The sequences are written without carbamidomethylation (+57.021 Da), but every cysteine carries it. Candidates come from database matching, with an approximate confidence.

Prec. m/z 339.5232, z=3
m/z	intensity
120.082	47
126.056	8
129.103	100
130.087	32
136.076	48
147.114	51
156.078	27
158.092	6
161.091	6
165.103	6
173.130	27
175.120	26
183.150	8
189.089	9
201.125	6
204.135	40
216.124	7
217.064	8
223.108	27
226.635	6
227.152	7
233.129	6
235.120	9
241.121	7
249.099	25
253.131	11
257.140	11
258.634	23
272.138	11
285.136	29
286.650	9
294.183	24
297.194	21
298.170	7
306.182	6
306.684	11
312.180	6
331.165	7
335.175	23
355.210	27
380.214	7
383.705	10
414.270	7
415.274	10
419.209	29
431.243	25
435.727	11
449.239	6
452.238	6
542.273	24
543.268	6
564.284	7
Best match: KESLQHFK 0.45; alternatively KESIQHFK 0.45
These differ only by I and L, which have the same mass.
Neutral mass: 1015.548 Da
Peak identities, assuming the first:
147.114: y1
294.183: y2
431.243: y3
216.124: y3++
380.214: y6++
435.727: b7++
129.103: y1-H2O
130.087: y1-NH3
542.273: y4-NH3
241.121: b2-NH3
120.082: imm F

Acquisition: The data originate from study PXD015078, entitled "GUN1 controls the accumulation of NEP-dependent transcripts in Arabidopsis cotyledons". The sample was prepared from Arabidopsis thaliana. Sample conditions: strain: Col-0; genotype: wild type; material: seedlings (cotyledons); treatment: lincomycin; time: 6 days after sowing; extract: soluble protein fraction. The digest was prepared with trypsin. The instrument used was Q Exactive.